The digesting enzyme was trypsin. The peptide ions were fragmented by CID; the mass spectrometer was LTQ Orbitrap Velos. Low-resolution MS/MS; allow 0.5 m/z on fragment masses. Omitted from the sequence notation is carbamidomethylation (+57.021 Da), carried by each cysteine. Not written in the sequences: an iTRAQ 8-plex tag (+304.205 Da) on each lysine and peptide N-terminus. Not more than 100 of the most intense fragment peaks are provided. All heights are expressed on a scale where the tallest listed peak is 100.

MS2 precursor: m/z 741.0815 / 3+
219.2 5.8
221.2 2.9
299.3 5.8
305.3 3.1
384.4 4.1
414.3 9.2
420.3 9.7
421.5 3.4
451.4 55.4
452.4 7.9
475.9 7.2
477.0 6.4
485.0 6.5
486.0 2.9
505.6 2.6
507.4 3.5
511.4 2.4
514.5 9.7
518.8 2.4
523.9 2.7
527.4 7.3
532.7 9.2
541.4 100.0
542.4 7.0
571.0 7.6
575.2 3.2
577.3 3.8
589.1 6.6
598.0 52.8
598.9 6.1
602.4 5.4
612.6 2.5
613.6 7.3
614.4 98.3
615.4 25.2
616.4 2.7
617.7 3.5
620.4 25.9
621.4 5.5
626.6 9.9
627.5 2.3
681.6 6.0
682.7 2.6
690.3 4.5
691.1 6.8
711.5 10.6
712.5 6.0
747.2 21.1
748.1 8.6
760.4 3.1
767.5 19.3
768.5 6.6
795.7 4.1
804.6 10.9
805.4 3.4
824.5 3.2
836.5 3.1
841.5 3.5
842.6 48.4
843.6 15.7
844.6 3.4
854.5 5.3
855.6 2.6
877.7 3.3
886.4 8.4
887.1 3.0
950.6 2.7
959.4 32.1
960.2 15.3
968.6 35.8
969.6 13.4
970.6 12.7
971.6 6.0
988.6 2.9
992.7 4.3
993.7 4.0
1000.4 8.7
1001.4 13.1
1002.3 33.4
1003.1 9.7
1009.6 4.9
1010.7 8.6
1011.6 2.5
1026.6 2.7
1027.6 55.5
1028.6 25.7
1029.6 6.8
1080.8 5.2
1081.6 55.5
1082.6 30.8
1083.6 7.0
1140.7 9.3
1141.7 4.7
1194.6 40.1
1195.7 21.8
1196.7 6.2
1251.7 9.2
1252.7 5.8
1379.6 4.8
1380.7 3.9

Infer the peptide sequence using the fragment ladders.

The 3+ precursor ion, m/z 741.0815, has neutral mass 2220.223 Da.

With water plus a proton (19.018) as the starting point, the y ladder from the C-terminus reads:
y1 451.4: +432.4 = K(+304.21)
y2 614.4: +163.0 = Y
y4 842.6: +228.2 = possibly D + L/I, or E + V, or M + P, or N + N
y5 970.6: +128.0 = Q
y6 1027.6: +57.0 = G
y7 1140.7: +113.1 = L/I
Beyond the last y ion, up to the whole peptide (MH+): 1080.5 = a gap of unknown composition

Stepping through the b ions from the N-terminus, beginning from a proton (1.007):
b1 420.3: +419.3 = D with the terminal +304.21
b2 507.4: +87.1 = S
b3 620.4: +113.0 = L/I
b4 767.5: +147.1 = F
b5 854.5: +87.0 = S
b6 968.6: +114.1 = N
b7 1081.6: +113.0 = L/I
b8 1194.6: +113.0 = L/I
b9 1251.7: +57.1 = G

Sequence with mass gaps: DSLFSNLLGQ(228.2 Da)YK. L is written for L/I.

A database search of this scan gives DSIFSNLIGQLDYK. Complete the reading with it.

The gap of 228.2 is LD, calculated 228.111.
Peptide mass: 2220.225 Da (calculated).

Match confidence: high, 99%
Fragment annotation:
y1 451.4
y2 614.4
y4 842.6
y5 970.6
y6 1027.6
y6^2+ 514.5
y7 1140.7
y7^2+ 571.0
b1 420.3
b2 507.4
b3 620.4
b4 767.5
b5 854.5
b6 968.6
b7 1081.6
b7^2+ 541.4
b8 1194.6
b8^2+ 598.0
b9 1251.7
b9^2+ 626.6
b11^2+ 747.2
b12^2+ 804.6
b13^2+ 886.4
y3-18 711.5
y4-18 824.5
y6-18 1009.6
y6-17 1010.7
b3-18 602.4
b5-18 836.5
b1 isotope 421.5
y1 isotope 452.4
y2 isotope 615.4
b3 isotope 621.4
b4 isotope 768.5
y4 isotope 843.6
b5 isotope 855.6
b6 isotope 969.6
y5 isotope 971.6
y6-17 isotope 1011.6
y6 isotope 1028.6
b7 isotope 1082.6
y7 isotope 1141.7
b8 isotope 1195.7
b9 isotope 1252.7